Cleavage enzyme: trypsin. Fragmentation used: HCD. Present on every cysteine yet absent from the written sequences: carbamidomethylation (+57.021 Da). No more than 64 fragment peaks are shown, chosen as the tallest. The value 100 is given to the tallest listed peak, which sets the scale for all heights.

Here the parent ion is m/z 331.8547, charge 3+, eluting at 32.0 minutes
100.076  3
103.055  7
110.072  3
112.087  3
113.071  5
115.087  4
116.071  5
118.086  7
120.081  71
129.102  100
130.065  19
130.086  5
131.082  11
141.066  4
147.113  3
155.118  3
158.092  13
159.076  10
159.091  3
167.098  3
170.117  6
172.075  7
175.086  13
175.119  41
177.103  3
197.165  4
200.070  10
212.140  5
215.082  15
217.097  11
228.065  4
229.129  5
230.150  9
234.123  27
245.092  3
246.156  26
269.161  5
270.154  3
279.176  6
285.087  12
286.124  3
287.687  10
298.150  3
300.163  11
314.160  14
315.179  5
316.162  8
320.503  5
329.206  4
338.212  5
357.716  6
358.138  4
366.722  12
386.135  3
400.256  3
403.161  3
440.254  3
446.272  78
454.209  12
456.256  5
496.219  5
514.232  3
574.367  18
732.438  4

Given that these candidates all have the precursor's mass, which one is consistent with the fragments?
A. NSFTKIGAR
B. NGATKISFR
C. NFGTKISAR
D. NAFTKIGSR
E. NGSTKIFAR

The answer is C, NFGTKISAR. b and y ions that find a matching peak: 3 for A, 2 for B, 10 for C, 2 for D and 3 for E.

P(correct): 99%
Ion assignments: immonium R-NH3 = 112.087, immonium F = 120.081, int(GT-CO) = 131.082, int(GT-H2O) = 141.066, y1-NH3 = 158.092, int(GT) = 159.076, y3 2+ = 167.098, y1 = 175.119, int(TK-H2O) = 212.140, y2-NH3 = 229.129, int(TK) = 230.150, a2 = 234.123, b2-NH3 = 245.092, y2 = 246.156, y5-NH3 2+ = 279.176, y5 2+ = 287.687, y3-H2O = 315.179, y3-NH3 = 316.162, y6-H2O 2+ = 329.206, y6 2+ = 338.212, y7-H2O 2+ = 357.716, y7 2+ = 366.722, int(GTKI) = 400.256, b4-NH3 = 403.161, y8 2+ = 440.254, y4 = 446.272, y5 = 574.367, y7 = 732.438